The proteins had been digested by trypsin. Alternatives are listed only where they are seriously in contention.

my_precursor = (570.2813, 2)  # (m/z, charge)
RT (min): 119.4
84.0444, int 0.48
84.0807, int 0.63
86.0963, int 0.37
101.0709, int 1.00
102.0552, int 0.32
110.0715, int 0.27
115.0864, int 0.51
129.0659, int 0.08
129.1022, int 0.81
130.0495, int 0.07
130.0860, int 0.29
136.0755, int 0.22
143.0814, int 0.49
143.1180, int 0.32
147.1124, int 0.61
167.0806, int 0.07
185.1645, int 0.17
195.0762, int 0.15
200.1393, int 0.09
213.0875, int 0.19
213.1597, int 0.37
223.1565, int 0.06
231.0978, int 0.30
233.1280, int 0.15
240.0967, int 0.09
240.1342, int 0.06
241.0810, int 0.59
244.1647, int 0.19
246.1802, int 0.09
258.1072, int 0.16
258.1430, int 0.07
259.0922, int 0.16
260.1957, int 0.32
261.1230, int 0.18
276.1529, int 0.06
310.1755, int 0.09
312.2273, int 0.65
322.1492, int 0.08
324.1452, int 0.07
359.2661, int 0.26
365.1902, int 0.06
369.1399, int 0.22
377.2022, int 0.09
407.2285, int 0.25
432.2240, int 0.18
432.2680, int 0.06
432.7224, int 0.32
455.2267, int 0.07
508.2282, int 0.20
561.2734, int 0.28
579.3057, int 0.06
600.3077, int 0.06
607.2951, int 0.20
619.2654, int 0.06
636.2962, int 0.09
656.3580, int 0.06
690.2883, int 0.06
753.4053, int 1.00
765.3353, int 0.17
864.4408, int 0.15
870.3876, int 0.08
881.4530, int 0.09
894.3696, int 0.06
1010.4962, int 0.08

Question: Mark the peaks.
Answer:
- y1, 147.11
- y2, 246.18
- y3, 432.27
- y5, 656.36
- y6, 753.41
- y6++, 377.20
- y7, 881.45
- y8, 1010.50
- b2, 259.09
- b7, 894.37
- y1-H2O, 129.10
- y1-NH3, 130.09
- y7-NH3, 864.44
- y7-H2O++, 432.22
- y7-NH3++, 432.72
- b2-H2O, 241.08
- b3-H2O, 369.14
- b6-H2O, 690.29
- a1, 102.06
- a2, 231.10
- p-H2O++, 561.27
- PSH internal, 322.15
- PSHW internal, 508.23
- PSHWV internal, 607.30
- imm E-H2O, 84.04
- imm K-NH3, 84.08
- imm Q, 101.07
- imm H, 110.07

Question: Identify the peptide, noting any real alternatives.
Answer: EEQPSHWVK
Estimated probability: 0.90

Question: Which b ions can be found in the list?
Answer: b2 and b7.

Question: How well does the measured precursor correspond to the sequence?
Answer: The calculated m/z comes out at 570.2776, for an error of +6.4 ppm.